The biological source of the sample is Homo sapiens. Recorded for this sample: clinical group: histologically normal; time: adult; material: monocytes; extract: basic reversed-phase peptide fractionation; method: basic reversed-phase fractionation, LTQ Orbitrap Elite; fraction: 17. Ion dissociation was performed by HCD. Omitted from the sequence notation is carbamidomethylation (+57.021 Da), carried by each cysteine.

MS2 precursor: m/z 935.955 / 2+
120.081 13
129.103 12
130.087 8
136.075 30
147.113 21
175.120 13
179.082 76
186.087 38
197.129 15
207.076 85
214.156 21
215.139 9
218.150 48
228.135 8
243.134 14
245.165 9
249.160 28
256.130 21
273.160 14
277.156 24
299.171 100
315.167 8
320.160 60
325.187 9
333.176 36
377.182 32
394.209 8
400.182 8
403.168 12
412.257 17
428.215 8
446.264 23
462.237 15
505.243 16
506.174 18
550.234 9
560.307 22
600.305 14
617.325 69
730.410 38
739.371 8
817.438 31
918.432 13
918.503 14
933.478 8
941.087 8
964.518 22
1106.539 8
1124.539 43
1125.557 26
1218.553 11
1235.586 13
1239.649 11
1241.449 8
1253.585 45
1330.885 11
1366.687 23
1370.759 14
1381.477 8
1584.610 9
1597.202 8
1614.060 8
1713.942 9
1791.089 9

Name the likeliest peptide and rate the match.
(+43.01)-YLGQLECFSLGNLDAK, confident, 99%

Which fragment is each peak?
- internal LGQ, 299.171
- b1, 207.076
- a1, 179.082
- y6, 617.325
- b2, 320.160
- y2, 218.150
- y11, 1253.585
- y10, 1124.539
- internal GQ, 186.087
- y7, 730.410
- y3, 333.176
- b3, 377.182
- y8, 817.438
- imm(Y), 136.075
- y4, 446.264
- y12, 1366.687
- y5, 560.307
- y9, 964.518
- y1, 147.113
- internal LGQL, 412.257
- b4, 505.243
- b5-H2O, 600.305
- internal LE, 243.134
- y11-H2O, 1235.586
- imm(F), 120.081
- internal LEC, 403.168
- y1-H2O, 129.103
- internal LECF, 550.234
- internal LE-CO, 215.139
- y3-H2O, 315.167
- internal NL, 228.135
- internal GQLE, 428.215
- internal GNLD, 400.182
- y10-H2O, 1106.539
- y1-NH3, 130.087

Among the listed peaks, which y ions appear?
y1, y2, y3, y4, y5, y6, y7, y8, y9, y10, y11 and y12.

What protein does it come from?
GDP-mannose 4,6 dehydratase (GMDS, O60547), residues 231 to 246.